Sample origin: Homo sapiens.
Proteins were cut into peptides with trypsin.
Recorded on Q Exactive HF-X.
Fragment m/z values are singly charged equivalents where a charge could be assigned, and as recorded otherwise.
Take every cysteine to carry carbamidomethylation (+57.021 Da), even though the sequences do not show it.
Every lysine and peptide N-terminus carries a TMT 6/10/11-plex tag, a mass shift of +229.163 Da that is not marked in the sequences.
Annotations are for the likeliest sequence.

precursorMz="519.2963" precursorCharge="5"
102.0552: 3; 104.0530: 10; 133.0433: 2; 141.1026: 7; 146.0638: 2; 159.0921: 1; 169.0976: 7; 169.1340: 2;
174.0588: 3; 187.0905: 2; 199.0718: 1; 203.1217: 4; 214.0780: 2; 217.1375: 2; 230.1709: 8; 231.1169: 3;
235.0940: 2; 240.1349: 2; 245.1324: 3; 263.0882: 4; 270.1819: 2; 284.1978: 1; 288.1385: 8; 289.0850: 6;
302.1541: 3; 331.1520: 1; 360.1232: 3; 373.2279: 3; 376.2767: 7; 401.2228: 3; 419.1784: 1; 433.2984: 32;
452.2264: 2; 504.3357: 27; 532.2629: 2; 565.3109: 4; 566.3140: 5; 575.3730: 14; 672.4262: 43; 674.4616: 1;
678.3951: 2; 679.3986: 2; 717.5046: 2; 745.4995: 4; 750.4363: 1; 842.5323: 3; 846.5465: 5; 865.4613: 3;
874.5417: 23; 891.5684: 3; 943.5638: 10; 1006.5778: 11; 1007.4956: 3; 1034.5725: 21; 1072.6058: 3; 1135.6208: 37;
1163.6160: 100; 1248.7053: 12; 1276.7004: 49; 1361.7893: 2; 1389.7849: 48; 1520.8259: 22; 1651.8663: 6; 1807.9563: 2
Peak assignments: 376.2767 is y1 +K; 433.2984 is y2 +G; 504.3357 is y3 +A; 575.3730 is y4 +A; 672.4262 is y5 +P; 842.5323 is y7 +GL; 674.4616 is b2 +SK; 745.4995 is b3 +A; 874.5417 is b4 +E; 1034.5725 is b5 +C; 1163.6160 is b6 +E; 1276.7004 is b7 +I; 1389.7849 is b8 +L; 1520.8259 is b9 +M; 1651.8663 is b10 +M; 1807.9563 is b12 +VG; 717.5046 is a3; 846.5465 is a4; 1006.5778 is a5; 1135.6208 is a6; 1248.7053 is a7; 1361.7893 is a8; 141.1026 is internal PA-CO; 169.0976 is internal PA; 203.1217 is internal MV-CO; 217.1375 is internal LM-CO; 231.1169 is internal MV; 235.0940 is internal MM-CO; 240.1349 is internal PAA; 245.1324 is internal LM; 263.0882 is internal MM; 270.1819 is internal VGL; 288.1385 is internal MVG; 401.2228 is internal MVGL; 419.1784 is internal MMVG; 102.0552 is imm E; 104.0530 is imm M; 133.0433 is imm C(cam); 230.1709 is whole tag
Top hit: SKAECEILMMVGLPAAGK
Conf.: firm, 99%
Chemical formula: C105[13C]12H201N24[15N]3O31S3
Theoretical neutral mass: 2591.4458 Da
Mass error: -0.2 ppm
Share of listed intensity explained: 88%
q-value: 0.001